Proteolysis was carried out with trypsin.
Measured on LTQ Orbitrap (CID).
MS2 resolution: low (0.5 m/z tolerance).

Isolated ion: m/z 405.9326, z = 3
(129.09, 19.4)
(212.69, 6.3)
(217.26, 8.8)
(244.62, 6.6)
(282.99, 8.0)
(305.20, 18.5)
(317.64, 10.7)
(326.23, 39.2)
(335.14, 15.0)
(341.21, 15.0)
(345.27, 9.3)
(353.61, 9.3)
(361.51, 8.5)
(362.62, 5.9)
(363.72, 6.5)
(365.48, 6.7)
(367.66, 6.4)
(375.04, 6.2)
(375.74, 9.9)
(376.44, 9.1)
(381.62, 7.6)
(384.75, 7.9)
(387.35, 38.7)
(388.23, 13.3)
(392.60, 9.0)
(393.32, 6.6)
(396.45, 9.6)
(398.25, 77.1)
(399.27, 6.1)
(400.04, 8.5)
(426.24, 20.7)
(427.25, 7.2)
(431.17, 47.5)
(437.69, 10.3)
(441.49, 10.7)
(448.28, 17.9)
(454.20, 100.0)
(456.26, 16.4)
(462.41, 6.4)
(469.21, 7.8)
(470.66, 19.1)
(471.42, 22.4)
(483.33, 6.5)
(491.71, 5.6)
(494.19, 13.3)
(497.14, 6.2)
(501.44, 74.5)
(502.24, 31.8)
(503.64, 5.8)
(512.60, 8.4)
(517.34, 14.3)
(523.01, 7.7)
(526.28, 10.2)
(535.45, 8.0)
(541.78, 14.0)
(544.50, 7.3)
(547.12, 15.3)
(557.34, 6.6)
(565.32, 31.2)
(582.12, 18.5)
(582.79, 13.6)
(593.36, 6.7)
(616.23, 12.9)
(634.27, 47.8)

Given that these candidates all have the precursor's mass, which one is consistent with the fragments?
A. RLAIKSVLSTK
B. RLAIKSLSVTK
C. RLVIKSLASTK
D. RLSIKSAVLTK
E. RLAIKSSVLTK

The peptide is RLAIKSVLSTK (A). b and y ions with a match: 12 for A, 10 for B, 4 for C, 3 for D and 10 for E.

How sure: very strong, 99%
Identified fragments:
335.14	y3
448.28	y4
547.12	y5
634.27	y6
317.64	y6^2+
381.62	y7^2+
341.21	b3
454.20	b4
384.75	b7^2+
441.49	b8^2+
535.45	b10^2+
326.23	b6-H2O^2+
129.09	a1 or y1-H2O
400.04	parent-H2O^3+